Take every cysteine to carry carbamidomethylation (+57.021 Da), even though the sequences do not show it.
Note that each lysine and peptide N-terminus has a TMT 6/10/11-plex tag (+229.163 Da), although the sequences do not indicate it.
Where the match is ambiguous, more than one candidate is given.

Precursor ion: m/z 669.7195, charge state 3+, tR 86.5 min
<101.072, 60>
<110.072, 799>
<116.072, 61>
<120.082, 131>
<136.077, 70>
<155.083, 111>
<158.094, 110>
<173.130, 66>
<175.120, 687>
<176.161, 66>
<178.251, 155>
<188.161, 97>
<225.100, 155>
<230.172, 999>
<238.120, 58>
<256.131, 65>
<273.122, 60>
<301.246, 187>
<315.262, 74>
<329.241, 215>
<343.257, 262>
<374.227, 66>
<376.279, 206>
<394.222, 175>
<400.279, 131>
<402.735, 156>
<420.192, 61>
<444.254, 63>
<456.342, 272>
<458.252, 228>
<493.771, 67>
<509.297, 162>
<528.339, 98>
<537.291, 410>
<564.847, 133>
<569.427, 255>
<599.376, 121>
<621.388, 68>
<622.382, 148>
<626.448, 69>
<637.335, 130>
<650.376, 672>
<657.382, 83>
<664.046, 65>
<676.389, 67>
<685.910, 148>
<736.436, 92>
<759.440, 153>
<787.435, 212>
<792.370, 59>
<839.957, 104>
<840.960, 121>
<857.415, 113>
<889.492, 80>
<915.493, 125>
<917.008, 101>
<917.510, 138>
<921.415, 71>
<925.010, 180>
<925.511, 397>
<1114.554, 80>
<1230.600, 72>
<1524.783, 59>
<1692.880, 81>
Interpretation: VAQENKLETVFDR (near certain, 99%)
Formula: C83[13C]8H149N21[15N]2O27
Precursor mass error: +8.2 ppm
Explained intensity: 33%
Bond coverage: 9 of 12
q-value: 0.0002
Source protein: Carbon monoxide dehydrogenase (Dhaf_2798, B8FXA3)
Organism: Desulfitobacterium hafniense
Measured neutral mass: 2006.137 Da
Stretches of unproven order: N5-K6, V10-D12
Annotation: 230.172 cleaved tag | 175.120 y1 | 329.241 b1 | 301.246 a1 | 685.910 b8^2 | 564.847 b6^2 | 400.279 b2 | 120.082 imm F | 637.335 y5 | 158.094 y1-17 | 839.957 y12^2 | 528.339 b3 | 736.436 b9^2 | 657.382 b4 | 621.388 b7^2 | 664.046 precursor-17^3 | 420.192 y3-17 | 273.122 y2-17 | 101.072 imm Q

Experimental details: Sample source (organism): Desulfitobacterium hafniense DCB-2. Sample conditions: strain: DCB-2; material: cells; extract: OFF-Gel peptide fraction; fraction: 02. The enzyme used for digestion was trypsin. Note that the data were acquired on Orbitrap Fusion Lumos with HCD fragmentation.